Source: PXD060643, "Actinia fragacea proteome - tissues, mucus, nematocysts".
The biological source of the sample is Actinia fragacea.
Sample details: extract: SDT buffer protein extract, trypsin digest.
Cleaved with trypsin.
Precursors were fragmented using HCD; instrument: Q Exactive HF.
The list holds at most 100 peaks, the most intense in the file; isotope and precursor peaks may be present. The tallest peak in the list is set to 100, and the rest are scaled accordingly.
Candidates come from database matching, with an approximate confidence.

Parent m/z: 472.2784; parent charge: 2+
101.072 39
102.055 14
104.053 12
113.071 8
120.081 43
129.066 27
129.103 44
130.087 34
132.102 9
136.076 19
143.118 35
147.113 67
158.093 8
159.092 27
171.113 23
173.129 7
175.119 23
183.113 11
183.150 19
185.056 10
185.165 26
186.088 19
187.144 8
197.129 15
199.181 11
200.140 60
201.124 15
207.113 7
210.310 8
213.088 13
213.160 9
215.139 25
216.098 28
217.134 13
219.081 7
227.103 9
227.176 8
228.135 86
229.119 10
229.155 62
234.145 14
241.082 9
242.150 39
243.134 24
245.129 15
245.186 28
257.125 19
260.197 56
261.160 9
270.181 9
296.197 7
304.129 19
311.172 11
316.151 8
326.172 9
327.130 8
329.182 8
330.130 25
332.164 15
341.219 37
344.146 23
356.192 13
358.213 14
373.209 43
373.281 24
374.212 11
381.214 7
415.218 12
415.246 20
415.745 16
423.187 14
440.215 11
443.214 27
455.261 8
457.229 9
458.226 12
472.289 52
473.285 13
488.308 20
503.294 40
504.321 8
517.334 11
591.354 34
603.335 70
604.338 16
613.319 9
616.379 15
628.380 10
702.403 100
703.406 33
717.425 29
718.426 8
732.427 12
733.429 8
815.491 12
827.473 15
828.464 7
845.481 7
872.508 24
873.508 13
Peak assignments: y1 +K 147.11, y2 +I 260.20, y3 +I 373.28, y4 +D 488.31, y5 +D 603.34, y6 +V 702.40, y7 +L 815.49, y8 +G 872.51, b2 +AG 129.07, b3 +L 242.15, b4 +V 341.22, y1-H2O 129.10, y1-NH3 130.09, a2 101.07, int(GLV) 270.18, int(VDD) 330.13, int(DDI) 344.15, int(LVDD) 443.21, int(DDII) 457.23, y5 iso1 604.34, y6 iso1 703.41, y8 iso1 873.51
Likeliest peptide: AGLVDDIIK
P(correct): 0.99
PTMs: none | Formula: C42H74N10O14 | Calculated mass: 942.5386 Da | Share of listed intensity explained: 35% | Precursor neutral mass: 942.542 Da | Order taken from the database: none